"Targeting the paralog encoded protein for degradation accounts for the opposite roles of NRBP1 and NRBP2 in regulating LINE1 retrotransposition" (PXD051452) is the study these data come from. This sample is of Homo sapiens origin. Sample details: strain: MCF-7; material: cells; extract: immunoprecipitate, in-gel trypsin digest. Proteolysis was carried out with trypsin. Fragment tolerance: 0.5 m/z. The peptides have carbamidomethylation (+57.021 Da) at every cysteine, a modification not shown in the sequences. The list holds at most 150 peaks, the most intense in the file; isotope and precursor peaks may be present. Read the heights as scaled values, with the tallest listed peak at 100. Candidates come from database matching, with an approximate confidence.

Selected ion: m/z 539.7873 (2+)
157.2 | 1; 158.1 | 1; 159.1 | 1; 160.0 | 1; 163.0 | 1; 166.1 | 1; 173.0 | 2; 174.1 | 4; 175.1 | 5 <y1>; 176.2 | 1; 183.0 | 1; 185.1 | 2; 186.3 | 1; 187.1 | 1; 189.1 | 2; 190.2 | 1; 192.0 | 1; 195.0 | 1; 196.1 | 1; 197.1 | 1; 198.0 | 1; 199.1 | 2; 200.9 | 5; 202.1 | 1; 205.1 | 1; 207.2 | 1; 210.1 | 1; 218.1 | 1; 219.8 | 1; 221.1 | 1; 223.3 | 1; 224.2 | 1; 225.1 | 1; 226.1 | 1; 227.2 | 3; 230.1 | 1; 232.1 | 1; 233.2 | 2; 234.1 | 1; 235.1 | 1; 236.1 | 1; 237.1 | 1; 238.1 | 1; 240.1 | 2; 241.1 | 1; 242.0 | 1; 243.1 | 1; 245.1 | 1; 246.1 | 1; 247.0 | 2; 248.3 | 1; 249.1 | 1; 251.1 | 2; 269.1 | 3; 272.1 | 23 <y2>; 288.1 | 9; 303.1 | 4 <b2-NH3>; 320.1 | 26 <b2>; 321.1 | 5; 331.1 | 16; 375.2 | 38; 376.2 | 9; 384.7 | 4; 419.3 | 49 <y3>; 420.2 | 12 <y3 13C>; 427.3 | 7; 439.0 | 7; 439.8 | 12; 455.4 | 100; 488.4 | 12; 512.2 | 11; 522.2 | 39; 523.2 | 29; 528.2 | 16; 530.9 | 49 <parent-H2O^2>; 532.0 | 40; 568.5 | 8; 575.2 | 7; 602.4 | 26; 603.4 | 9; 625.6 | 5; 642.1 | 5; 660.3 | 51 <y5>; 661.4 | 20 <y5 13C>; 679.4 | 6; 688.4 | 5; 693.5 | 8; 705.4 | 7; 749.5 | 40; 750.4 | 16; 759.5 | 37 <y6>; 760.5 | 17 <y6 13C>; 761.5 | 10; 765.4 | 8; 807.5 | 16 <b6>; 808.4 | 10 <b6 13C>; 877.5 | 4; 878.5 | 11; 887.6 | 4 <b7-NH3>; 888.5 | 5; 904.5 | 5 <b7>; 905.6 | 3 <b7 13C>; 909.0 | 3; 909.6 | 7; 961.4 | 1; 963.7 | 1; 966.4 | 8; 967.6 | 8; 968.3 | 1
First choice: TW[+31.9898]VQLFPR
Match confidence: highly likely
Formula: C51H75N13O13
Intensity explained: 35%
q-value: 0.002
Measured neutral mass: 1077.560 Da
Residues whose order the peaks leave open: T1-W2, Q4-L5